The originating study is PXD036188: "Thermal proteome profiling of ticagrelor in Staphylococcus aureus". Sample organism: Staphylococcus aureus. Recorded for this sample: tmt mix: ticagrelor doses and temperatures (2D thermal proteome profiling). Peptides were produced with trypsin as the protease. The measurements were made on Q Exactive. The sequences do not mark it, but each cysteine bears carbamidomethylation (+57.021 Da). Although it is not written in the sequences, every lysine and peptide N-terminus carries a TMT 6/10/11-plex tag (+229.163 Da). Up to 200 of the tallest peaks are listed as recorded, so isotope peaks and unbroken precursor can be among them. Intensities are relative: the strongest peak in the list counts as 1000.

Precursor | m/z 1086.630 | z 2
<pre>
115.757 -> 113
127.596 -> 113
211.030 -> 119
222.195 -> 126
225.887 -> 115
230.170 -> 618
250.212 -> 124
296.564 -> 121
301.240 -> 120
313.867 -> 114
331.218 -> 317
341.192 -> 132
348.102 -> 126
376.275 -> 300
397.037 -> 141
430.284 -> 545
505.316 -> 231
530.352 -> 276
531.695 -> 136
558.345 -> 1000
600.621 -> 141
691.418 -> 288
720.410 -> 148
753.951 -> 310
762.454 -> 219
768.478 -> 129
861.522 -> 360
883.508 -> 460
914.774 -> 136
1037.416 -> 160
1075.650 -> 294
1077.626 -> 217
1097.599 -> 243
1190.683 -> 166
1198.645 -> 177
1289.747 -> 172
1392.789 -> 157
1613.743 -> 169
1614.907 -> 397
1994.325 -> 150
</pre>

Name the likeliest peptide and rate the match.
#1 TVQPIDVDTIVASVEK (99%)

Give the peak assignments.
tag ion (230.17) | b1 (331.22) | y1 (376.28) | b2 (430.28) | y2 (505.32) | a3 (530.35) | b3 (558.35) | y4 (691.42) | y5 (762.45) | b5 (768.48) | y6 (861.52) | b6 (883.51) | y8 (1075.65) | precursor-H2O(2+) (1077.63) | b8 (1097.60) | y9 (1190.68) | b9 (1198.65) | y10 (1289.75) | b11-H2O (1392.79) | y13 (1614.91)

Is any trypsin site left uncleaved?
No missed sites.

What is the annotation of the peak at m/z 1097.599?
The ion b8 accounts for m/z 1097.599: the first 8 residues (TVQPIDVD), charge 1+.

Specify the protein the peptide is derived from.
Pyruvate dehydrogenase E1 component subunit beta (pdhB, P0A0A3), residues 238 to 253; number of other genes with the same peptide: 2.